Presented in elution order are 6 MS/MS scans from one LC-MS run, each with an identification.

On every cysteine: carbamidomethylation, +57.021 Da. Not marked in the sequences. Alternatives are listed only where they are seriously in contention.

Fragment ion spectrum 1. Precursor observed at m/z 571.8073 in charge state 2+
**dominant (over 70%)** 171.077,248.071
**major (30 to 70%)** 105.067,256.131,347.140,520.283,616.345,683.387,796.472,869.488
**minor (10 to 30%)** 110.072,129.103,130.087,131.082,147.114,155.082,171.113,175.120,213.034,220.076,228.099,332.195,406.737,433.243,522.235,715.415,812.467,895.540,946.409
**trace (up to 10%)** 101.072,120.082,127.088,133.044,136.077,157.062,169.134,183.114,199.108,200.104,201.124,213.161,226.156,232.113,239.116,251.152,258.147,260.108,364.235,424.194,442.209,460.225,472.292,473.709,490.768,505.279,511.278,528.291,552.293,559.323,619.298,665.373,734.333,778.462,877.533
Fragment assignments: 147.114 y1 +K, 332.195 y3 +GQ, 433.243 y4 +T, 683.387 y6 +LH, 796.472 y7 +L, 895.540 y8 +V, 528.291 y9 2+ +C, 248.071 b2 +SC, 347.140 b3 +V, 460.225 b4 +L, 129.103 y1-H2O, 130.087 y1-NH3, 258.147 y2-NH3, 552.293 y5-H2O, 665.373 y6-H2O, 778.462 y7-H2O, 877.533 y8-H2O, 220.076 a2, 364.235 internal LLH, 424.194 internal HTGQ, 101.072 imm(Q), 110.072 imm(H), 133.044 imm(C(cam))
Candidate: SCVLLHTGQK
Est. probability: 99%
Calculated mass: 1141.5914 Da
Precursor mass error: +7.6 ppm
Matched intensity: 40%
Taxon: Homo sapiens

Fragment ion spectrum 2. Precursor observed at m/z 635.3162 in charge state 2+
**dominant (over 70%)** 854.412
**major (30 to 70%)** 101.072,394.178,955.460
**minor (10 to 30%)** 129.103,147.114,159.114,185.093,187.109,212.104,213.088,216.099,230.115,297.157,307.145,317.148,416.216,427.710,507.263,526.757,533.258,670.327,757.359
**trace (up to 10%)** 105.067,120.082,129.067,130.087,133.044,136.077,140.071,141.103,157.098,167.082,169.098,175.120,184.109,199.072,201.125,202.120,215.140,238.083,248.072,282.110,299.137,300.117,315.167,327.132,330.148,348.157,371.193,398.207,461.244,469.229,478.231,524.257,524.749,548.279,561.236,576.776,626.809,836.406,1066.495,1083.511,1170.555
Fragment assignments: 147.114 y1 +K, 307.145 y2 +C, 394.178 y3 +S, 507.263 y4 +L, 670.327 y5 +Y, 757.359 y6 +S, 854.412 y7 +P, 427.710 y7 2+, 955.460 y8 +T, 478.231 y8 2+, 1083.511 y9 +Q, 1170.555 y10 +S, 187.109 b2 +VS, 315.167 b3 +Q, 416.216 b4 +T, 129.103 y1-H2O, 130.087 y1-NH3, 836.406 y7-H2O, 469.229 y8-H2O 2+, 1066.495 y9-NH3, 533.258 y9-H2O 2+, 576.776 y10-H2O 2+, 169.098 b2-H2O, 297.157 b3-H2O, 398.207 b4-H2O, 159.114 a2, 157.098 internal PS-CO, 167.082 internal PS-H2O, 185.093 internal PS, 201.125 internal LS, 202.120 internal QT-CO, 212.104 internal QT-H2O, 216.099 internal SQ, 230.115 internal QT, 248.072 internal SC, 299.137 internal SQT-H2O, 317.148 internal SQT, 330.148 internal PSY-H2O, 348.157 internal PSY, 461.244 internal PSYL, 101.072 imm(Q), 133.044 imm(C(cam)), 136.077 imm(Y)
Candidate: VSQTPSYLSCK
Est. probability: 99%
Calculated mass: 1268.6071 Da
Precursor mass error: +8.5 ppm
Matched intensity: 81%
Taxon: Homo sapiens

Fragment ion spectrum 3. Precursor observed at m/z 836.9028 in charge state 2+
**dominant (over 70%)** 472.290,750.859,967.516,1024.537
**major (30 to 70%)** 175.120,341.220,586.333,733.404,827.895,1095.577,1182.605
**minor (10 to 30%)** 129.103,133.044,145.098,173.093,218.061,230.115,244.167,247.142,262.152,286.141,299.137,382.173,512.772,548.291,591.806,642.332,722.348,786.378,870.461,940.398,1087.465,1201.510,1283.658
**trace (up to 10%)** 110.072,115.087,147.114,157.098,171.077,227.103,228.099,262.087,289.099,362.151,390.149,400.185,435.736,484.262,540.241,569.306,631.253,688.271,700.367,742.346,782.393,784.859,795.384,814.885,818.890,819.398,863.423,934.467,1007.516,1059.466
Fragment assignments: 175.120 y1 +R, 262.152 y2 +S, 472.290 y4 +PL, 586.333 y5 +N, 733.404 y6 +F, 870.461 y7 +H, 967.516 y8 +P, 484.262 y8 2+, 1024.537 y9 +G, 512.772 y9 2+, 1095.577 y10 +A, 548.291 y10 2+, 1182.605 y11 +S, 591.806 y11 2+, 1283.658 y12 +T, 642.332 y12 2+, 722.348 y13 2+ +C, 750.859 y14 2+ +G, 786.378 y15 2+ +A, 173.093 b2 +TA, 230.115 b3 +G, 390.149 b4 +C, 940.398 b10, 1087.465 b11 +F, 1201.510 b12 +N, 569.306 y5-NH3, 1007.516 y9-NH3, 742.346 y14-NH3 2+, 631.253 b7-H2O, 688.271 b8-H2O, 145.098 a2, 362.151 a4, 827.895 precursor-H2O 2+, 218.061 internal GC, 262.087 internal CT, 289.099 internal AGC, 110.072 imm(H), 133.044 imm(C(cam))
Candidate: TAGCTSAGPHFNPLSR
Est. probability: 99%
Calculated mass: 1671.7787 Da
Precursor mass error: +7.4 ppm
Matched intensity: 80%
Taxon: Homo sapiens

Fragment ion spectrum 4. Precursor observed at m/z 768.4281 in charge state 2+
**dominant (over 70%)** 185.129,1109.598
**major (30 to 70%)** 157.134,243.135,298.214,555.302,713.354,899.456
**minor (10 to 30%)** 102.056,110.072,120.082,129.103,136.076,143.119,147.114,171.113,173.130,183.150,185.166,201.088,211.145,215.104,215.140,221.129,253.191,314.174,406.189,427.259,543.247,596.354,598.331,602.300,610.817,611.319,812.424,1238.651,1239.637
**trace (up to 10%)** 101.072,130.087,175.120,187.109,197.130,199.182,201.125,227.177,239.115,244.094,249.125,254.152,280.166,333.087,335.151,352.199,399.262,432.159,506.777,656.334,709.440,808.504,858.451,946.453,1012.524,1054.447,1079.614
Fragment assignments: 175.120 y1 +R, 335.151 y2 +C, 406.189 y3 +A, 543.247 y4 +H, 656.334 y5 +I, 713.354 y6 +G, 812.424 y7 +V, 899.456 y8 +S, 506.777 y9 2+ +L, 1109.598 y10 +P, 555.302 y10 2+, 1238.651 y11 +E, 185.129 b2 +AL, 298.214 b3 +I, 427.259 b4 +E, 610.817 y11-H2O 2+, 157.134 a2, 399.262 a4, 143.119 internal GI-CO, 171.113 internal GI, 173.130 internal LS-CO, 183.150 internal PL-CO, 187.109 internal SV, 199.182 internal LI-CO, 201.125 internal LS, 211.145 internal PL, 215.140 internal IE-CO, 227.177 internal LI, 243.135 internal IE, 102.056 imm(E), 110.072 imm(H), 611.319 y11-H2O 2+ M+1
Candidate: ALIEPLSVGIHACR
Est. probability: 99%
Calculated mass: 1534.8290 Da
Precursor mass error: +8.2 ppm
Matched intensity: 68%
Taxon: Homo sapiens

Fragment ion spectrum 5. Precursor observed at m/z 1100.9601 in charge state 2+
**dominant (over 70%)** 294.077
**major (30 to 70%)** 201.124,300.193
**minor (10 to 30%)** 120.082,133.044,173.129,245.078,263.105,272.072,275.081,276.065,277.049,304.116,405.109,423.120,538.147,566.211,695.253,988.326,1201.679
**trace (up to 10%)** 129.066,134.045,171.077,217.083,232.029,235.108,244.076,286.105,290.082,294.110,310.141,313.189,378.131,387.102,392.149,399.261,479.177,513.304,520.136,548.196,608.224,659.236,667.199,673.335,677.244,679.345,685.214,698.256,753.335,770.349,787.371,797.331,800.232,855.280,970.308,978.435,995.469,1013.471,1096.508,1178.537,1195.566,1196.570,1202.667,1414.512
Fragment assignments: 134.045 y1 +D, 294.077 y2 +C, 423.120 y3 +E, 538.147 y4 +D, 685.214 y5 +F, 800.232 y6 +D, 988.326 y8 +ST, 1414.512 y12, 201.124 b2 +TV, 300.193 b3 +V, 399.261 b4 +V, 513.304 b5 +N, 673.335 b6 +C, 787.371 b7 +N, 1013.471 b9 +PE, 276.065 y2-H2O, 405.109 y3-H2O, 520.136 y4-H2O, 667.199 y5-H2O, 970.308 y8-H2O, 770.349 b7-NH3, 995.469 b9-H2O, 1096.508 b10-H2O, 1195.566 b11-H2O, 1196.570 b11-NH3, 173.129 a2, 217.083 internal TD, 235.108 internal DF-CO, 245.078 internal DE, 263.105 internal DF, 272.072 internal EC-H2O, 275.081 internal NC, 286.105 internal STD-H2O, 290.082 internal EC, 304.116 internal STD, 313.189 internal VVN, 378.131 internal DFD, 392.149 internal FDE, 479.177 internal TDFD, 120.082 imm(F), 133.044 imm(C(cam))
Candidate: TVVVNCNPETVSTDFDECD
Est. probability: 99%
Calculated mass: 2199.8936 Da
Precursor mass error: +5.5 ppm
Matched intensity: 76%
Taxon: Homo sapiens

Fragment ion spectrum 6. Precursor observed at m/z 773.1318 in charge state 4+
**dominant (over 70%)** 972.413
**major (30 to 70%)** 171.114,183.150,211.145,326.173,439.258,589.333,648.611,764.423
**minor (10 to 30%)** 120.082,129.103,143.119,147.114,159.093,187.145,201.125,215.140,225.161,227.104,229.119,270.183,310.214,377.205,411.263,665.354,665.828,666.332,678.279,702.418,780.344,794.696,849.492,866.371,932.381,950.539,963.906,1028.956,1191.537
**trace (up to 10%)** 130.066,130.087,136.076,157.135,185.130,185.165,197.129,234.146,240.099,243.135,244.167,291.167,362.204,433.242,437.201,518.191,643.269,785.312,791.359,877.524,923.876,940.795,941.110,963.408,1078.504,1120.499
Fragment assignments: 147.114 y1 +K, 377.205 y3 +TE, 780.344 y12 2+, 866.371 y14 2+ +GD, 972.413 y16 2+ +PD, 648.611 y16 3+, 1028.956 y17 2+ +I, 1191.537 y20 2+ +PEV, 794.696 y20 3+, 171.114 b2 +GL, 270.183 b3 +V, 129.103 y1-H2O, 130.087 y1-NH3, 963.408 y16-H2O 2+, 963.906 y16-NH3 2+, 143.119 a2, 310.214 internal LVP, 326.173 internal VEP, 439.258 internal PIVE, 665.354 internal PIVEPE, 136.076 imm(Y)
Candidate: GLVPIVEPEVIPDGDHDLEHCQ(deam)YVTEK
Est. probability: 90%
Calculated mass: 3088.4699 Da
Precursor mass error: +9.1 ppm
Matched intensity: 46%
Taxon: Homo sapiens

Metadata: Species: Homo sapiens. Sample conditions: method: Q Exactive, LC-MS/MS. Ions fragmented via HCD.